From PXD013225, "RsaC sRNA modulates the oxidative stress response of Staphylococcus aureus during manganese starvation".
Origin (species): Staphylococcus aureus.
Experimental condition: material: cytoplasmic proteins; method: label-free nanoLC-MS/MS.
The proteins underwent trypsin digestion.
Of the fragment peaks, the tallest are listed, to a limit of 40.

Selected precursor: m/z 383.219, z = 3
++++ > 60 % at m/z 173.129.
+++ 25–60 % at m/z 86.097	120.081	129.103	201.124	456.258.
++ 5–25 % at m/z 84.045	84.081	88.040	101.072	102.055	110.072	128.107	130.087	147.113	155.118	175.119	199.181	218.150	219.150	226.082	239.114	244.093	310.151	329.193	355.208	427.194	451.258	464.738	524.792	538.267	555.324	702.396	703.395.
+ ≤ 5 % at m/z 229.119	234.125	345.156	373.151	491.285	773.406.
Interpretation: VFKGQKMPGR
Reliability: firm, 99%
Mods: none
Molecular formula: C51H86N16O12S
Monoisotopic mass: 1146.6332 Da
Backbone bonds with an ion: 5 of 9
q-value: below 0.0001
Source protein: Large ribosomal subunit protein uL3 (rplC, P60448)
Order not shown by the fragments: G4-M7, P8-G9
What each peak is:
m/z 175.119: y1
m/z 329.193: y3
m/z 773.406: y7
m/z 451.258: y8++
m/z 524.792: y9++
m/z 219.150: a2
m/z 84.045: imm. Q-NH3
m/z 84.081: imm. K-NH3
m/z 101.072: imm. Q
m/z 120.081: imm. F
Likely interfering peptide: TVENFVTHAK (3+), giving y1 147.113, b2 201.124, y2 218.150, y3 355.208, y4 456.258, y5 555.324, y6 702.396